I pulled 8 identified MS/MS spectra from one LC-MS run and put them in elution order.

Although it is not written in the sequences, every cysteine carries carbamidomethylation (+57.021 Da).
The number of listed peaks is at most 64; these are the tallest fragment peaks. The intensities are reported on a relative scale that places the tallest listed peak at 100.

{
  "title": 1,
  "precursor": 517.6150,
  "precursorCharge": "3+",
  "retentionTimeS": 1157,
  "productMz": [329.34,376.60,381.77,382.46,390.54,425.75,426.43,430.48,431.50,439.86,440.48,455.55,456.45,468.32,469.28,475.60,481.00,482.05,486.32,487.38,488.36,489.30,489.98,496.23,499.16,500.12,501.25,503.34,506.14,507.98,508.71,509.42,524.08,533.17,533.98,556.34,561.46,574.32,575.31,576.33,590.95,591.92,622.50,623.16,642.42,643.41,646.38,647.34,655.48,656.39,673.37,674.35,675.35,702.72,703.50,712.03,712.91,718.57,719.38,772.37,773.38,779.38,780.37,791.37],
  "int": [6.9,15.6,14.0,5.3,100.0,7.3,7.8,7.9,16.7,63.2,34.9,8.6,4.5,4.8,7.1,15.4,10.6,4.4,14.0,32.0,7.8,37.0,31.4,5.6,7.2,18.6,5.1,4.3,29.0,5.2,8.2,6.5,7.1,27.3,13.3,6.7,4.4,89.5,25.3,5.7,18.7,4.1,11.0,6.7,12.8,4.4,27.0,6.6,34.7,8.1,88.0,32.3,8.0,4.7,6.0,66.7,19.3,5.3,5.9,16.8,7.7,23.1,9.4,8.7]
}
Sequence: KLEN[Deamidated]GVHVVSGTPGR
ID confidence: 0.95
Peak labels:
b7^2 390.54
b8^2 439.86
y9^2 455.55
b4 486.32
y5 487.38
y5 M+1 488.36
b9^2 489.30
y11^2 or b10^2 533.17
y6-H2O 556.34
b11^2 561.46
y6 574.32
y6 M+1 575.31
y12^2 590.95
b6 642.42
b6 M+1 643.41
y13^2 655.48
y7 673.37
y7 M+1 674.35
y14^2 712.03
y8 772.37
y8 M+1 773.38
b7 779.38
b7 M+1 780.37

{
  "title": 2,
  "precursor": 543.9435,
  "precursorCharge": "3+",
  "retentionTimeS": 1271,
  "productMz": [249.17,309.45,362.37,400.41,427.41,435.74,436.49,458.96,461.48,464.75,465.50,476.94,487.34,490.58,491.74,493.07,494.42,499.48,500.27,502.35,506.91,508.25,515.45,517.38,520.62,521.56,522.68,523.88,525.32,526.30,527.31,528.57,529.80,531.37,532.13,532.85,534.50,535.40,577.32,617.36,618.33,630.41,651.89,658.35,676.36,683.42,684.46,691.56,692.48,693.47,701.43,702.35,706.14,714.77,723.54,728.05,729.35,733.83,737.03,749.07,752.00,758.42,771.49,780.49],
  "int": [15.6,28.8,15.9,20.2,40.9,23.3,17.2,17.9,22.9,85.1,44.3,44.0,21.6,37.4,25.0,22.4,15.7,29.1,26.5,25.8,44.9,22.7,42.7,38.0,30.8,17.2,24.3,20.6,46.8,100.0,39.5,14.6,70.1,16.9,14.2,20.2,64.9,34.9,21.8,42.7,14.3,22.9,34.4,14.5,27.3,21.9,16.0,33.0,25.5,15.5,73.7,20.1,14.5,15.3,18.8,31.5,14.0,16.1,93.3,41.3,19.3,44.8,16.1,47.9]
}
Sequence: MDSKHEAAGALVEAAK isolated at M+2
ID confidence: 0.99
Peak labels:
b8^2 435.74
y11^2 515.45
y5 517.38
y6 630.41
y14^2 691.56
y7 701.43
y7 M+1 702.35
b14^2 706.14
y15^2 749.07
y8 758.42

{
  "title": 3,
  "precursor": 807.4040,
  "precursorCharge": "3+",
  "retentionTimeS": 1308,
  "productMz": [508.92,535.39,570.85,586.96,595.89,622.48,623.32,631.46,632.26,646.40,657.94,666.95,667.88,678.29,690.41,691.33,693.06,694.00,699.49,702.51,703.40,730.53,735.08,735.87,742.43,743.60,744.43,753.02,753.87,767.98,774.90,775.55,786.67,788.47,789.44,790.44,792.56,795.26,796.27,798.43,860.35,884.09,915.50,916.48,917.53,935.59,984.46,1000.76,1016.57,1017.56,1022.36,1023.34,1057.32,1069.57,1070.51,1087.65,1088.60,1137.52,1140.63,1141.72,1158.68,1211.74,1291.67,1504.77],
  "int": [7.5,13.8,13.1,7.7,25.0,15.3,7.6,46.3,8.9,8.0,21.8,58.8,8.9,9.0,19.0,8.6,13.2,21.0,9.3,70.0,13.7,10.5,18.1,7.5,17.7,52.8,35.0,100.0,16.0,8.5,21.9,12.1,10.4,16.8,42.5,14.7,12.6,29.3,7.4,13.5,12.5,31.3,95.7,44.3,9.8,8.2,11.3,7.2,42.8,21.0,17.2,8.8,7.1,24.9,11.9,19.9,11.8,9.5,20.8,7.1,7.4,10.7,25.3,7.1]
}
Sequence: TPASAAHGGASNPAAAATPQSAATAAAK isolated at M+1
ID confidence: 0.90
Peak labels:
y11^2 508.92
b14-H2O^2 586.96
b14^2 595.89
b15-H2O^2 622.48
b15^2 631.46
b16-H2O^2 657.94
b16^2 666.95
y8 690.41
y8 M+1 691.33
y16^2 699.49
b17^2 702.51
b18^2 753.02
b19-H2O^2 792.56
y10 915.50
y10 M+1 916.48
b22-H2O^2 935.59
y11 1016.57
y11 M+1 1017.56
y12-H2O 1069.57
y12-H2O M+1 1070.51
y12 1087.65
y12 M+1 1088.60
b27^2 1137.52
y13-H2O 1140.63
y13-H2O M+1 1141.72
y13 1158.68
b18 1504.77

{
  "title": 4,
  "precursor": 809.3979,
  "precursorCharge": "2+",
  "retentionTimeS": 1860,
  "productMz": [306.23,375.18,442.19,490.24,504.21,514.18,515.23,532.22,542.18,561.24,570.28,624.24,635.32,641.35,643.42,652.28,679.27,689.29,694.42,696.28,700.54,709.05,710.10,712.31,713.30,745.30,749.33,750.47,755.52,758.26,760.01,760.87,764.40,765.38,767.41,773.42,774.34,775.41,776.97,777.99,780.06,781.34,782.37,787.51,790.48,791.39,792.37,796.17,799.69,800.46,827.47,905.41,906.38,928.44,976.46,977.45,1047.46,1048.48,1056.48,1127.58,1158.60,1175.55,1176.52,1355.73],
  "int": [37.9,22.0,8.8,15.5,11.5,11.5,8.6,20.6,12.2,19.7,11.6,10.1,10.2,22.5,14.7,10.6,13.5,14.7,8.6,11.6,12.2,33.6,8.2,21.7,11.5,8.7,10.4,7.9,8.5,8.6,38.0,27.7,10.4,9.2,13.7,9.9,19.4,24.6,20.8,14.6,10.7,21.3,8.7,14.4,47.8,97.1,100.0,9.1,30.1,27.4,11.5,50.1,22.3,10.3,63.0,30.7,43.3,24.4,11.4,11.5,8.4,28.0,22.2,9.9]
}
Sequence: AELQQAADTQADLSR isolated at M+1
ID confidence: 0.99
Peak labels:
y3 375.18
b4 442.19
y4 490.24
a5 542.18
y5 561.24
b5 570.28
b6-NH3 624.24
b6 641.35
y12^2 652.28
y6 689.29
b7-H2O 694.42
y13^2 709.05
b7 712.31
b7 M+1 713.30
y14^2 or y7-NH3 773.42
y7 790.48
precursor-H2O^2 799.69
b8 827.47
y8 905.41
y8 M+1 906.38
b9 928.44
y9 976.46
y9 M+1 977.45
y10 1047.46
y10 M+1 1048.48
b10 1056.48
b11 1127.58
y11 1175.55
y11 M+1 1176.52
b13 1355.73

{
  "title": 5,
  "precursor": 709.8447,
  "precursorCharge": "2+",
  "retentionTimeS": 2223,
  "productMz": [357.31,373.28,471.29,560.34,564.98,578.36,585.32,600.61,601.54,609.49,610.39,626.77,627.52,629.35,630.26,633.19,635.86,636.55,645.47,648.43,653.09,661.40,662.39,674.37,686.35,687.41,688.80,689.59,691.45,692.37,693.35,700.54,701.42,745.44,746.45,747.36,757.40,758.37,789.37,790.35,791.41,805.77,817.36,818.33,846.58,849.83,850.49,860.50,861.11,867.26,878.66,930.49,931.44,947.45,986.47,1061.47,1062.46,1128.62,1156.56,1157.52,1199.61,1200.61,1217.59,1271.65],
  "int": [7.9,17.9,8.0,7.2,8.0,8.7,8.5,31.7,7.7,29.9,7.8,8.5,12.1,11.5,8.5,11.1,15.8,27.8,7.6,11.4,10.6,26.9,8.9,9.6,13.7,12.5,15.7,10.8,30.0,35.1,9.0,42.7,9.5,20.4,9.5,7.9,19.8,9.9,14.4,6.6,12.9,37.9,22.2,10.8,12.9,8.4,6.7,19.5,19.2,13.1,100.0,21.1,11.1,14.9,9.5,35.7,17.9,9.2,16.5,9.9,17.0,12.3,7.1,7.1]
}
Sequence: SLGVMIMTHADDK isolated at M+1
ID confidence: 0.99
Peak labels:
b4 357.31
y5 585.32
y11^2 609.49
y6 686.35
precursor-H2O^2 700.54
y7 817.36
y7 M+1 818.33
y8 930.49
y8 M+1 931.44
y9 1061.47
y9 M+1 1062.46
b11 1156.56
b11 M+1 1157.52
y11-H2O 1199.61
y11-H2O M+1 1200.61
y11 1217.59
b12 1271.65

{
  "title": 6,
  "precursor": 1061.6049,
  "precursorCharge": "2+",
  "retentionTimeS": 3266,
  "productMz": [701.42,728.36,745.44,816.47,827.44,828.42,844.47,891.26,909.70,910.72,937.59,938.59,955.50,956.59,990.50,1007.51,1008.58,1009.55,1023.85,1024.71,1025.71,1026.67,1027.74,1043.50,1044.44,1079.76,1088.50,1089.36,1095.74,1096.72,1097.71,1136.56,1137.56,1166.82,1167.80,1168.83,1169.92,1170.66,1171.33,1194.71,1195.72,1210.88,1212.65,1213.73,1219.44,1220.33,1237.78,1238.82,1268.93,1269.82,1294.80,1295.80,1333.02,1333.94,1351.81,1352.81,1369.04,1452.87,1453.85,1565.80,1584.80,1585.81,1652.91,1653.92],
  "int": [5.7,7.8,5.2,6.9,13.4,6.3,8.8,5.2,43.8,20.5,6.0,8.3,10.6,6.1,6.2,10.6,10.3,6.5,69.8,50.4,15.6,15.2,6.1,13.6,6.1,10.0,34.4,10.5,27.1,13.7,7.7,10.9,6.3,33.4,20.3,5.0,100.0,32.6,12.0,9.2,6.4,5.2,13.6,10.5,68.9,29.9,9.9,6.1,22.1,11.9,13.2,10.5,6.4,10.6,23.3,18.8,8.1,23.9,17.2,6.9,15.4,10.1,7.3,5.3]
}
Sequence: QLVQSLTGGAAADPQLLLAVR isolated at M+1
ID confidence: 0.99
Peak labels:
b8 827.44
b8 M+1 828.42
y18^2 891.26
y8 909.70
y8 M+1 910.72
b10-H2O 937.59
b10-NH3 938.59
b10 955.50
b10 M+1 956.59
y9 1024.71
y9 M+1 1025.71
b11 1026.67
b11 M+1 1027.74
y10 1095.74
y10 M+1 1096.72
b12 1097.71
y11 1166.82
y11 M+1 1167.80
b13-H2O 1194.71
b13 1212.65
b13 M+1 1213.73
y12 1237.78
y12 M+1 1238.82
y13 1294.80
y13 M+1 1295.80
y14 1351.81
y14 M+1 1352.81
y15 1452.87
y15 M+1 1453.85
y17 1652.91
y17 M+1 1653.92

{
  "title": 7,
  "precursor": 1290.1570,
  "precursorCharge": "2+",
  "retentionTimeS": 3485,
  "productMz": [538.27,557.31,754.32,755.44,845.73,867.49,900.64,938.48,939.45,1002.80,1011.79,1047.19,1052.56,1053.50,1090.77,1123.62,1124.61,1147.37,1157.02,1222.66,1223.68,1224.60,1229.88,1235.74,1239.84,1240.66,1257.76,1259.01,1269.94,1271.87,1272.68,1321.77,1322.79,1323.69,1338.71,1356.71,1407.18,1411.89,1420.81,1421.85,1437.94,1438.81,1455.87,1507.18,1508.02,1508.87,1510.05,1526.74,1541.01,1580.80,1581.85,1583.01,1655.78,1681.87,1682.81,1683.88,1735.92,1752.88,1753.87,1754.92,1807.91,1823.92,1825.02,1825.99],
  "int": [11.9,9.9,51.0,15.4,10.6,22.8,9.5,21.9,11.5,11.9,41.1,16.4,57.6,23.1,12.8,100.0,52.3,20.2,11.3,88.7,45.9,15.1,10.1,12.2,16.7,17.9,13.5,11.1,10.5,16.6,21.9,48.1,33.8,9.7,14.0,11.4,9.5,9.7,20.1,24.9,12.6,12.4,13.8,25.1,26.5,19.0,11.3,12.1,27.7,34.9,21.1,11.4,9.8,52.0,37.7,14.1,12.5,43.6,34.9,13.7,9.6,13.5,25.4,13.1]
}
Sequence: VWLSAPTAATCVVVANAISESEFR isolated at M+1
ID confidence: 0.99
Peak labels:
y4 538.27
b5 557.31
y6 754.32
b7 755.44
y7 867.49
y8 938.48
y8 M+1 939.45
y19^2 1011.79
y20^2 1047.19
y9 1052.56
y9 M+1 1053.50
y21^2 1090.77
y10 1123.62
y10 M+1 1124.61
y22^2 1147.37
y11 1222.66
y11 M+1 1223.68
b12 1257.76
y12 1321.77
y12 M+1 1322.79
b13-H2O 1338.71
b13 1356.71
y13 1420.81
b14 1455.87
b15 1526.74
y14 1580.80
y14 M+1 1581.85
y15 1681.87
y15 M+1 1682.81
y16-NH3 1735.92
y16 1752.88
y16 M+1 1753.87
b18-NH3 1807.91
y17 1823.92
b18 1825.02
b18 M+1 1825.99

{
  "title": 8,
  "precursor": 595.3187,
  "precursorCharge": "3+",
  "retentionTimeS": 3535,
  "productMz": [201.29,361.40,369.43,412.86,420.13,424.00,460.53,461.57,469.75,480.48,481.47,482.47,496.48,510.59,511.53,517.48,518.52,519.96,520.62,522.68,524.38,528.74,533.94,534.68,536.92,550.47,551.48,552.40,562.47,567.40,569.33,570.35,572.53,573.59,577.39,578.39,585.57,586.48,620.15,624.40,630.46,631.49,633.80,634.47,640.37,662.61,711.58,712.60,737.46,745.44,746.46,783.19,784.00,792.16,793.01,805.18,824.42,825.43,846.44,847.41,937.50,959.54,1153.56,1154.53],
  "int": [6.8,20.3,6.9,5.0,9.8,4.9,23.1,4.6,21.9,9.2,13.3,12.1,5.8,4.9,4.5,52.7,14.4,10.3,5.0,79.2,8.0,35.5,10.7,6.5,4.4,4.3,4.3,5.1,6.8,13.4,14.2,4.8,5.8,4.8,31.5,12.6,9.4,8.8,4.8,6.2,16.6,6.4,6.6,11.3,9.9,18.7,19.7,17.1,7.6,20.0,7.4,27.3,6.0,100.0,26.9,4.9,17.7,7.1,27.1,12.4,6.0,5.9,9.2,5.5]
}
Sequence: AEPEAAAALLTDIGVWR isolated at M+1
ID confidence: 0.99
Peak labels:
b2 201.29
y2 361.40
b9^2 412.86
y7^2 424.00
y3 or b10-H2O^2 460.53
b10^2 469.75
y8^2 480.48
y4 517.48
y4 M+1 518.52
b11^2 519.96
y9^2 536.92
b6 569.33
b6 M+1 570.35
y10^2 572.53
b12^2 577.39
y5 630.46
y5 M+1 631.49
b7 640.37
b14^2 662.61
b8 711.58
y6 745.44
y6 M+1 746.46
y15-H2O^2 783.19
y15^2 792.16
b16^2 805.18
b9 824.42
b9 M+1 825.43
y7 846.44
y7 M+1 847.41
b10 937.50
y8 959.54
b12 1153.56
b12 M+1 1154.53

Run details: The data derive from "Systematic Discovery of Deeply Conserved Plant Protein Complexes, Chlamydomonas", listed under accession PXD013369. Taxonomy: Chlamydomonas reinhardtii. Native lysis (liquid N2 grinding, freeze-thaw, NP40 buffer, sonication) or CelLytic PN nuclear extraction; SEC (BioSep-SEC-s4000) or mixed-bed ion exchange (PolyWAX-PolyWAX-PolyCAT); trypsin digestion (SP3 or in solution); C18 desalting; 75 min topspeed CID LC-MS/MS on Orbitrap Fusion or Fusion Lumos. Sample details: run type: fraction series; material: whole cells; fraction: 50. For digestion, trypsin was used. Which fragmentation method? CID. The fragment scans are low resolution (about ±0.5 m/z).